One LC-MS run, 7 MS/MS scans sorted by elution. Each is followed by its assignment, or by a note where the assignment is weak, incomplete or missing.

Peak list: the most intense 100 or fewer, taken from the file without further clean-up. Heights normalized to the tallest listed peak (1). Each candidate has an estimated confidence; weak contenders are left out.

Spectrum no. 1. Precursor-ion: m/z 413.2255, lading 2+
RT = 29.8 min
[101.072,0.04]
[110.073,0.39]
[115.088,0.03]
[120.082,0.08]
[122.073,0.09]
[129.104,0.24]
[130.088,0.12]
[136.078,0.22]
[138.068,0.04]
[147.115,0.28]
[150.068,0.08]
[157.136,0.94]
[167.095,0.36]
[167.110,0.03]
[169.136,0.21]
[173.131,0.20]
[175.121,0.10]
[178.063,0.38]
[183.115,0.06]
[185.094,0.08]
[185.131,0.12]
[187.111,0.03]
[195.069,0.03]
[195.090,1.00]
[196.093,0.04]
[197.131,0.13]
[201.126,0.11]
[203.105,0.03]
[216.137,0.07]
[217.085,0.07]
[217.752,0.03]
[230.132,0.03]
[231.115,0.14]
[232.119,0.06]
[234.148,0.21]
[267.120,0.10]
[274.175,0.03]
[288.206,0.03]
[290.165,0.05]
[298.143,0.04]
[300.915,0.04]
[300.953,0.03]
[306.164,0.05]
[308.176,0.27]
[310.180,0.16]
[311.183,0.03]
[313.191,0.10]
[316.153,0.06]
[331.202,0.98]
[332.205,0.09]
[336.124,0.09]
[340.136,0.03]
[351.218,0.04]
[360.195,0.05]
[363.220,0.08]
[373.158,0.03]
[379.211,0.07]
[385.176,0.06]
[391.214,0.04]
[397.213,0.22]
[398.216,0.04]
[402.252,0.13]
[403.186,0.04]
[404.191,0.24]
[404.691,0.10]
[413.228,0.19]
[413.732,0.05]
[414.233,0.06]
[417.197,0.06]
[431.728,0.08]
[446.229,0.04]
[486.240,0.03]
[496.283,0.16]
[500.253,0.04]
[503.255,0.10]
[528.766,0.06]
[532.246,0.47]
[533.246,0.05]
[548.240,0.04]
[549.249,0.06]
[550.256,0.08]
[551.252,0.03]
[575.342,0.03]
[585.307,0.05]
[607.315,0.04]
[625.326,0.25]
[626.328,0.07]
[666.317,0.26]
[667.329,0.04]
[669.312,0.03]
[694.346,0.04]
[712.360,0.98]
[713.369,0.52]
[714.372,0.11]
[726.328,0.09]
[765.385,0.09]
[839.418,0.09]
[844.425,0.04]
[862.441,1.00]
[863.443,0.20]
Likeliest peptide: ISEVSYK (firm)
Fragment ions: y1-H2O at 129.104; y1-NH3 at 130.088; imm(Y) at 136.078; y1 at 147.115; a2 at 173.131; b2-H2O at 183.115; b2 at 201.126; int. SEV-H2O at 298.143; y2 at 310.180; y2 isotope at 311.183; int. SEV at 316.153; y3 at 397.213; y3 isotope at 398.216; int. SEVS at 403.186; prec 2+ at 413.228; prec 2+ isotope at 413.732; y4 at 496.283; y5-H2O at 607.315; y5 at 625.326; y5 isotope at 626.328; y6-H2O at 694.346; y6 at 712.360; y6 isotope at 713.369; y6 2nd isotope at 714.372

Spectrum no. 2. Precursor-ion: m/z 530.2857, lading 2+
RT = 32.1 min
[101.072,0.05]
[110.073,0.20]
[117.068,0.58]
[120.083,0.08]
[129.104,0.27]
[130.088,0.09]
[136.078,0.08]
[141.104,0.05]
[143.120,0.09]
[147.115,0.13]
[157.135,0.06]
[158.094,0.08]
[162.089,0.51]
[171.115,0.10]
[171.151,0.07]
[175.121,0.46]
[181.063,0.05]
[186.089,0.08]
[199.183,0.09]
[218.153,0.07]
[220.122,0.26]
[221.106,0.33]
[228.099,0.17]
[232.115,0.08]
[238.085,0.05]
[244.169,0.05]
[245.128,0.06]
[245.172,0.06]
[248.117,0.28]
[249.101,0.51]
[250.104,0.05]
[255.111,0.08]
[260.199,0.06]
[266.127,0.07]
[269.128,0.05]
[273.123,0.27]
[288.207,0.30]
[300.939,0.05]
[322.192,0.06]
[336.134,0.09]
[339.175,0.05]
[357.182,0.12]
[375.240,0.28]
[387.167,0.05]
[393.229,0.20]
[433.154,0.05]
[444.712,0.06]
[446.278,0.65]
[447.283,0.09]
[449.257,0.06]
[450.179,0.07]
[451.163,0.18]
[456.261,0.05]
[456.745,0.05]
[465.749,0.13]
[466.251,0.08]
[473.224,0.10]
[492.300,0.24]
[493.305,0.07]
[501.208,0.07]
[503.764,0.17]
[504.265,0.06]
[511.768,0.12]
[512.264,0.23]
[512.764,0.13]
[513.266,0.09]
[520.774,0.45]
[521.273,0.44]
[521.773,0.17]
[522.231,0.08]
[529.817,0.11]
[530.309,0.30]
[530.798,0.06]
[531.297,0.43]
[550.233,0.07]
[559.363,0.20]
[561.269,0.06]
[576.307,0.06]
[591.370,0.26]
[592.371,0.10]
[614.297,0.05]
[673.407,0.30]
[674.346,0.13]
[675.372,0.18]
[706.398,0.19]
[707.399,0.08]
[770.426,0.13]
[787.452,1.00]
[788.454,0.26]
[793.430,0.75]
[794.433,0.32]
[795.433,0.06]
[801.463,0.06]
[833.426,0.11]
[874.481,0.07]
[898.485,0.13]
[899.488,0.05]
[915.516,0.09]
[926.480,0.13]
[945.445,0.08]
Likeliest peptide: no confident match

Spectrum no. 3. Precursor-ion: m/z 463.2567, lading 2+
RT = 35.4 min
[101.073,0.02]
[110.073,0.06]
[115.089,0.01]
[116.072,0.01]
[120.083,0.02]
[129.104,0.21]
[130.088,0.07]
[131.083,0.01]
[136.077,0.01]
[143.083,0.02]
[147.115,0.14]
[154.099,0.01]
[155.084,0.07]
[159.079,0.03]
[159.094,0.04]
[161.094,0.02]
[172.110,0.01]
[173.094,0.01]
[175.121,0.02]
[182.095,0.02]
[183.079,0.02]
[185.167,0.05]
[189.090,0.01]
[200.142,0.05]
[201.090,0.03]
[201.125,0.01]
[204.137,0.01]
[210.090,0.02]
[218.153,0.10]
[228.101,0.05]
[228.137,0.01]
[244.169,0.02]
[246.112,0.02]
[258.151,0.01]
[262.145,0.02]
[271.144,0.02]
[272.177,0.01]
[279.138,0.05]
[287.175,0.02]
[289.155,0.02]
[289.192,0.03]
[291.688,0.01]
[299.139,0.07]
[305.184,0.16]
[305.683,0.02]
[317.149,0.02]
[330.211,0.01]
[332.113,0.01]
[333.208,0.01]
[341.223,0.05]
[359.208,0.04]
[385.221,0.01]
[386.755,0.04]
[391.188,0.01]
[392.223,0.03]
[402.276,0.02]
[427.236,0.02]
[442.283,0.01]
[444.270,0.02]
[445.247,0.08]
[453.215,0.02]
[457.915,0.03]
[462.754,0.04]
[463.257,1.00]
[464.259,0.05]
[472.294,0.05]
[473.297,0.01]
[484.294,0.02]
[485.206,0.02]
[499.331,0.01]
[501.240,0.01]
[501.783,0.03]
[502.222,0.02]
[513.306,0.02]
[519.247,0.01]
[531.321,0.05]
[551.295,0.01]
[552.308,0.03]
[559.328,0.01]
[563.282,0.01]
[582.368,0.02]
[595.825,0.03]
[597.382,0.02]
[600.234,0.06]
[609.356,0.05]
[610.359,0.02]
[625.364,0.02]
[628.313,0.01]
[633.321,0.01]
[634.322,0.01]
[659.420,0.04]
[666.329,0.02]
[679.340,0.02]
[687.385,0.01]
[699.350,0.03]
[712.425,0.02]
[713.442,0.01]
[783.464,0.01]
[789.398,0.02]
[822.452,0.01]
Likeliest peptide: no peptide assigned

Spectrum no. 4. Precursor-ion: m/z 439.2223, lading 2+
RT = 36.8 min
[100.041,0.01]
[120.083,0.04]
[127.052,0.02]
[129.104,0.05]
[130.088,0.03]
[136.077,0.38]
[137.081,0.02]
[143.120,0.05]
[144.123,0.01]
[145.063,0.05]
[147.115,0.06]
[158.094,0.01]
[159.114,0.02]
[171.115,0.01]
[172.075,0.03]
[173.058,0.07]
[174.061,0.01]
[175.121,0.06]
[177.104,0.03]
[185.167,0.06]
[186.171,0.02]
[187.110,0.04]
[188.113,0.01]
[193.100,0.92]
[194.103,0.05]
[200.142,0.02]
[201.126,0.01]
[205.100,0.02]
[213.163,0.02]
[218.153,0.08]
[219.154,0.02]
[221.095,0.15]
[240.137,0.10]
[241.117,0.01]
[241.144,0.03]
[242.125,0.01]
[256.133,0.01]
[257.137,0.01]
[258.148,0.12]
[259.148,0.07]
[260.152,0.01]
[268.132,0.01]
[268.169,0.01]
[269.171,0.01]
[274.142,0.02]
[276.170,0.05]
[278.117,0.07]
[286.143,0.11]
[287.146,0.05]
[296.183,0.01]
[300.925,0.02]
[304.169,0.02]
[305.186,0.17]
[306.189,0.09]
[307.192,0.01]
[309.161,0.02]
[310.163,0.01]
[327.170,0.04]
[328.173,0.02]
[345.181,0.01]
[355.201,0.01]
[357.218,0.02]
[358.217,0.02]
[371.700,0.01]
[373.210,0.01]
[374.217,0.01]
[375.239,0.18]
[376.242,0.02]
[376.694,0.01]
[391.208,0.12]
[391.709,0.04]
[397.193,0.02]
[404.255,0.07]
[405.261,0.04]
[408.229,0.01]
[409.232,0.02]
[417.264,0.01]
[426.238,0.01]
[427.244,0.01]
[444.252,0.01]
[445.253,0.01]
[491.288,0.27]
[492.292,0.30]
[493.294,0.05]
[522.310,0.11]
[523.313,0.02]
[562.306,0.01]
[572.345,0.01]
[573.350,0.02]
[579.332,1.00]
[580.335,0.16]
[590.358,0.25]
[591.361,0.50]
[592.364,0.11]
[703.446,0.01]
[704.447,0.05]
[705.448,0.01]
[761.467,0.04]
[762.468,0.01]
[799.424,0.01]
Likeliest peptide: no reliable match

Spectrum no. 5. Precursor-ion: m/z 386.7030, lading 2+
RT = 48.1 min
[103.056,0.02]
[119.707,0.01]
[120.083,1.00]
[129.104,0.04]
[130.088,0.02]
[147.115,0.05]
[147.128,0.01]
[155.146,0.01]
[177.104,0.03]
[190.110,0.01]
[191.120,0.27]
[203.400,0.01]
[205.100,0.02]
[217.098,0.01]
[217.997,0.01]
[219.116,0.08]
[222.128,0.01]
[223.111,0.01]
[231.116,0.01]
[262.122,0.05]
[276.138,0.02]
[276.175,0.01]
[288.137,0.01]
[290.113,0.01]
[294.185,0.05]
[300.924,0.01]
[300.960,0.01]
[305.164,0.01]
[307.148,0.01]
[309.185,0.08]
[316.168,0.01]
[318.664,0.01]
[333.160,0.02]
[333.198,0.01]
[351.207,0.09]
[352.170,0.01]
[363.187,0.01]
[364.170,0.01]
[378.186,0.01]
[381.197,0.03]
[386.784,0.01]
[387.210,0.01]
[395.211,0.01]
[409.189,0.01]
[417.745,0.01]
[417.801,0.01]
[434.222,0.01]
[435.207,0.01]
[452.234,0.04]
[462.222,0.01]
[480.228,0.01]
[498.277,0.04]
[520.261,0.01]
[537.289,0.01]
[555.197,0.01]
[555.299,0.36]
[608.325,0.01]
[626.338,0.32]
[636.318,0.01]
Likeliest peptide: unknown

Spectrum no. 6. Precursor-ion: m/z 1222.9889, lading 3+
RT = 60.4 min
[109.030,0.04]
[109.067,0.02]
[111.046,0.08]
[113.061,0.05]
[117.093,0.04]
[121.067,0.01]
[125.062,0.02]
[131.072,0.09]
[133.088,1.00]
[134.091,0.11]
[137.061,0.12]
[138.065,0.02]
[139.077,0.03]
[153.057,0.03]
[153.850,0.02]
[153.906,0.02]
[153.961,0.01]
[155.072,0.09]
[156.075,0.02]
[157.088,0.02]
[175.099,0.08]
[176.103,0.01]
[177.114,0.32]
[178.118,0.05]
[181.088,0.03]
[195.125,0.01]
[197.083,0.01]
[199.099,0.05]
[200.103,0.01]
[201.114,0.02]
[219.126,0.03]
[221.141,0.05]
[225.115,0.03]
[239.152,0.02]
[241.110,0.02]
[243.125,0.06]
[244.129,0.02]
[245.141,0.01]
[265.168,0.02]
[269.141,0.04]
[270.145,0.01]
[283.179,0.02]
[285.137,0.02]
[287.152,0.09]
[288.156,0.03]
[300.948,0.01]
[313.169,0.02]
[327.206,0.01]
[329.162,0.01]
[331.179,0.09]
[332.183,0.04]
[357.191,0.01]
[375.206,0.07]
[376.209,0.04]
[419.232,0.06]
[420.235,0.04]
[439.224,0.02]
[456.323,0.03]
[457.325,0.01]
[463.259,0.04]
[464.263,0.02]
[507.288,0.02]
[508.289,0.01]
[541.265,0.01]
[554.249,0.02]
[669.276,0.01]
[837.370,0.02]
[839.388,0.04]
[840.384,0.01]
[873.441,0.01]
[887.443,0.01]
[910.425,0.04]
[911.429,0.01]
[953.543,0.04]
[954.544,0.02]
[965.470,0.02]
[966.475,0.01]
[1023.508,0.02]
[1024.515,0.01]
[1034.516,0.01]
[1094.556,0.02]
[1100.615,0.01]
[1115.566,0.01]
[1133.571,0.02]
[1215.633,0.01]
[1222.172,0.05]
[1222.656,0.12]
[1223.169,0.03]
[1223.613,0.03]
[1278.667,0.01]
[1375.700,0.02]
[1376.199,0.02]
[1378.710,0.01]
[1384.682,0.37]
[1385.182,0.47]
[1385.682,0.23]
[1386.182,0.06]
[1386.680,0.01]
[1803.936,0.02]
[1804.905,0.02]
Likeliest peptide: no reliable match

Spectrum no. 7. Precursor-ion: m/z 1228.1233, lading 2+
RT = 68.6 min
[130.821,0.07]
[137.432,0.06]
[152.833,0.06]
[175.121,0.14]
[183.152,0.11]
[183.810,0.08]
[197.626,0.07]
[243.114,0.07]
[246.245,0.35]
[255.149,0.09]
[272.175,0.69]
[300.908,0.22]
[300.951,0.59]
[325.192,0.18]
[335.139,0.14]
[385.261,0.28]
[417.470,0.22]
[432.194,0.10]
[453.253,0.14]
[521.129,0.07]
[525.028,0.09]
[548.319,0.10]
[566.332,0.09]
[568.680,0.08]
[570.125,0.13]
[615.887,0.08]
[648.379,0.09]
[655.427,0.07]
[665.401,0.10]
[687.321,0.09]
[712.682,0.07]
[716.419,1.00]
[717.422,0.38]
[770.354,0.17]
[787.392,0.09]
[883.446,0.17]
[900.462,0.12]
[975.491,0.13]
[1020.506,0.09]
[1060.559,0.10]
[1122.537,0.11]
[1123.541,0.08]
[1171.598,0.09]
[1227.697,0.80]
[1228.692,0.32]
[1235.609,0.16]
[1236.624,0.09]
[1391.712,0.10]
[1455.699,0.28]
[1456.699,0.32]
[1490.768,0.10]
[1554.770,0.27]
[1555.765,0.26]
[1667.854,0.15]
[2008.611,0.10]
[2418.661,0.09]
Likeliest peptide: unknown

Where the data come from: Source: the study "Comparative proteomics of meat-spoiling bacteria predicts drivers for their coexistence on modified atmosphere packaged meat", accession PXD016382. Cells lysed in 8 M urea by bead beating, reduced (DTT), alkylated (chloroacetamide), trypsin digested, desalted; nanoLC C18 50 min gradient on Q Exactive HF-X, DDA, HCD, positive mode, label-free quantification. Sample conditions: material: bacterial cells; medium: meat simulation medium; time: exponential growth phase. Proteins were proteolysed with trypsin. Instrument: Q Exactive HF-X, HCD.